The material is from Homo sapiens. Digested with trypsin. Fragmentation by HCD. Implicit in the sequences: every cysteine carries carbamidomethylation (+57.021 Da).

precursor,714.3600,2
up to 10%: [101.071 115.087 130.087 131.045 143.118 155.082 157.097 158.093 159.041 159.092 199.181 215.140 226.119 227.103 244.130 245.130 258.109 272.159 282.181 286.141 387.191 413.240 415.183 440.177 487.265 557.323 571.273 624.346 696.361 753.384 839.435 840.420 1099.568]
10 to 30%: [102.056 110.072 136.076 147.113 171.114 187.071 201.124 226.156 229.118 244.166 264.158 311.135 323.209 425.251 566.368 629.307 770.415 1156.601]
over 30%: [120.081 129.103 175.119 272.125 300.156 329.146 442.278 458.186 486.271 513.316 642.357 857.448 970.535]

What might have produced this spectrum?
[Carbamyl]-DLGELSQEAPGLR
Confidence in the match: almost certain, 99%

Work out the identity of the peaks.
442.278 y4, 857.448 y8, 329.146 b3, 272.125 b2, 513.316 y5, 970.535 y9, 300.156 internal LGE, 175.119 y1, 642.357 y6, 458.186 b4, 770.415 y7, 425.251 y4-NH3, 187.071 internal GE, 201.124 internal LS, 1156.601 y11, 171.114 internal LG, 311.135 b3-H2O, 102.056 Imm-E, 1099.568 y10, 226.119 internal APG, 131.045 a1, 753.384 y7-NH3, 440.177 b4-H2O, 155.082 internal PG, 839.435 y8-H2O, 624.346 y6-H2O, 387.191 internal GELS, 101.071 Imm-Q, 413.240 internal LGEL, 840.420 y8-NH3, 244.130 a2, 159.041 b1, 143.118 internal LG-CO, 258.109 internal QE, 571.273 b5, 158.093 y1-NH3

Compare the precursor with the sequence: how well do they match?
Calc. m/z 714.3599, error +0.2 ppm.